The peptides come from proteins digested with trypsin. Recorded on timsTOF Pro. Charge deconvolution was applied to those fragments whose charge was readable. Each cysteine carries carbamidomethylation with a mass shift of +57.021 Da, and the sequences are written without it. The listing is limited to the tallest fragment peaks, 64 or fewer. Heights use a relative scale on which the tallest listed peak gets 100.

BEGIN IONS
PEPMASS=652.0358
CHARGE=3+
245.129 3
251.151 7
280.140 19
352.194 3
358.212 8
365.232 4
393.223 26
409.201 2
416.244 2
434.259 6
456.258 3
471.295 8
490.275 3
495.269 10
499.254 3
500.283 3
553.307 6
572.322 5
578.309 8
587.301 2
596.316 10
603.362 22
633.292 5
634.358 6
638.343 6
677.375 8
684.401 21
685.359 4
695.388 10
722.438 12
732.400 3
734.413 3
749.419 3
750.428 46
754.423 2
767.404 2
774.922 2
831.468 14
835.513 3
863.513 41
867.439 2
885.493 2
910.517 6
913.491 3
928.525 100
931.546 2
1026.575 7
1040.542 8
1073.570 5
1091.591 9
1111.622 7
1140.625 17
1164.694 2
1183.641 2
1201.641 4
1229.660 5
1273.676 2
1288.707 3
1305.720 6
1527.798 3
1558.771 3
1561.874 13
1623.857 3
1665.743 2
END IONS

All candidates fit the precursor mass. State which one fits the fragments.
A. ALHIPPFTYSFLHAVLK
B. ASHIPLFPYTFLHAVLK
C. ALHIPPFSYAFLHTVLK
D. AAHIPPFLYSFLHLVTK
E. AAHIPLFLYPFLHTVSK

E
Ion matches (b and y): 2 for A, 0 for B, 1 for C, 6 for D and 14 for E.

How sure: confident, 99%
Ion assignments: 434.26 [y4], 684.40 [y6], 831.47 [y7], 416.24 [y7++], 928.53 [y8], 1091.59 [y9], 1561.87 [y13], 280.14 [b3], 393.22 [b4], 490.28 [b5], 603.36 [b6], 750.43 [b7], 863.51 [b8], 1026.58 [b9], 553.31 [y5-H2O], 910.52 [y8-H2O], 456.26 [y8-NH3++], 1073.57 [y9-H2O], 722.44 [a7], 835.51 [a8], 245.13 [internal-PF], 251.15 [internal-HI], 352.19 [internal-LHT], 358.21 [internal-PLF], 471.30 [internal-IPLF], 495.27 [internal-PFLH], 596.32 [internal-PFLHT], 634.36 [internal-PLFLY], 695.39 [internal-PFLHTV]